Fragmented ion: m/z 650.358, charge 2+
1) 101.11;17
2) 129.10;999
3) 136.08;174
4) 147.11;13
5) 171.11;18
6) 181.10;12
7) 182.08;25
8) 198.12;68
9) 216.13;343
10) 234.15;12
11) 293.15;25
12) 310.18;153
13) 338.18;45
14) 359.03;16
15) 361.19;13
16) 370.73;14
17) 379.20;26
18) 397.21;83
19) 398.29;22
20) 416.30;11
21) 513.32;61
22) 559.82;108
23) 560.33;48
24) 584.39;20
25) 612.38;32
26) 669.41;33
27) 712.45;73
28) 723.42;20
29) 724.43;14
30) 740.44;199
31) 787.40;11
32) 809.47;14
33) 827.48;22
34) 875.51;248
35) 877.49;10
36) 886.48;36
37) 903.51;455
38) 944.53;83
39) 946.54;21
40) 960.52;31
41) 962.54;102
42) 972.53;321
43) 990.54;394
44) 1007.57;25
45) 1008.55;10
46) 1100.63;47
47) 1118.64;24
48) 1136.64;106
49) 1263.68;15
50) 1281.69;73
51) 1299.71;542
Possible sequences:
* KLRDVGAYSKY - almost certain, 99%
Mods: none | Elemental formula: C59H94N16O17 | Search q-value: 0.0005 | From protein: Plectin (PLEC, Q15149) | Organism: Homo sapiens | Residues whose order the peaks leave open: K1-R3
Ions assigned:
y1 182.08
y2 310.18
y3 397.21
y7 787.40
b3 398.29
b4 513.32
b5 612.38
b6 669.41
b7 740.44
b7(2+) 370.73
b8 903.51
b9 990.54
b10 1118.64
b10(2+) 559.82
y2-NH3 293.15
y3-H2O 379.20
b7-NH3 723.42
b8-NH3 886.48
b9-H2O 972.53
b10-H2O 1100.63
a1 101.11
a5 584.39
a7 712.45
a8 875.51
a9 962.54
precursor 1299.71
int. SK-H2O 198.12
int. SK 216.13
immonium Y 136.08

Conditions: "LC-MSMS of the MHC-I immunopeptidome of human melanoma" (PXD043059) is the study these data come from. Sample source (organism): Homo sapiens. Sample conditions: extract: MHC class I immunoprecipitated peptides. Undigested sample; no protease applied. The peptides were measured on orbitrap.